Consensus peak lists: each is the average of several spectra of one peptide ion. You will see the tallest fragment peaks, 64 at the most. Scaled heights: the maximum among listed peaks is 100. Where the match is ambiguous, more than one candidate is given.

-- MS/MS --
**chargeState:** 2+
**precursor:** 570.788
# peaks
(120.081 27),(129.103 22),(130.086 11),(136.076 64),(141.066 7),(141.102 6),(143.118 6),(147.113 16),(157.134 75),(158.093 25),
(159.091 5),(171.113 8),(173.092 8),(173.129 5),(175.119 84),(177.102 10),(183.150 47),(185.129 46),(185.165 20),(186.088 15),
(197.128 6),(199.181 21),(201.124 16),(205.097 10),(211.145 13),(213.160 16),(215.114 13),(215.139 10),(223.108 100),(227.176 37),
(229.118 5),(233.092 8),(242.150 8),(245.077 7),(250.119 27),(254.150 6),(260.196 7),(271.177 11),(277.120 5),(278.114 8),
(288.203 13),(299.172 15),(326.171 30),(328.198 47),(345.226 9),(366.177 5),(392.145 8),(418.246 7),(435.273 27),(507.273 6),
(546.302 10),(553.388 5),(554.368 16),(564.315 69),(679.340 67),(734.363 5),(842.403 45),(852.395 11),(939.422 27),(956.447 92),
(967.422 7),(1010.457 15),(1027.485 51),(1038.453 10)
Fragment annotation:
* 175.119 = y1
* 288.203 = y2
* 435.273 = y3
* 564.315 = y4
* 679.340 = y5
* 842.403 = y6
* 956.447 = y7
* 1027.485 = y8
* 185.129 = b2
* 299.172 = b3
* 158.093 = y1-NH3
* 418.246 = y3-NH3
* 546.302 = y4-H2O
* 939.422 = y7-NH3
* 1010.457 = y8-NH3
* 157.134 = a2
* 271.177 = a3
* 186.088 = int. AN
* 245.077 = int. DE
* 250.119 = int. NY-CO
* 277.120 = int. EF
* 278.114 = int. NY
* 392.145 = int. DEF
* 120.081 = Imm-F
* 136.076 = Imm-Y
Candidates, best first:
- LANYDEFIR [firm, 99%]
PTMs: none
Formula: C52H77N13O16
Backbone bonds with an ion: 8 of 8
Order not fixed by the main ion series: none

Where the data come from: Sample origin: Escherichia coli. Fragmentation method: HCD.